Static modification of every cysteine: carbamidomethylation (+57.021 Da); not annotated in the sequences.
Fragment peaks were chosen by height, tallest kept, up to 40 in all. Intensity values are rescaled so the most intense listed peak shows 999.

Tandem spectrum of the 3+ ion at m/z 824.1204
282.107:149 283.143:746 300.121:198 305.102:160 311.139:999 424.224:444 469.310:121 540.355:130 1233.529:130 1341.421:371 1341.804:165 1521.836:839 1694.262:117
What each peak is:
mz,ion
469.310,y4
540.355,y5 +A
1521.836,y14
311.139,b2 +YF
424.224,b3 +I
283.143,a2
282.107,int PDS-H2O
300.121,int PDS
First choice: YFILPDSLPLDTLLVDDAPKPK
Reliability: 0.60
Alternative assignments: none of these - 0.40

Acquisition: The origin of the sample is Verticillium dahliae JR2. Experimental condition: strain: JR2; material: mycelium; medium: potato dextrose medium; time: 72 h growth; extract: GFP-Trap affinity pull-down. Protease for the digest: trypsin. Measurements were performed with Q Exactive HF as the instrument. Peaks come from MaxQuant's processed lists, in which most multiply charged fragments are given as 1+.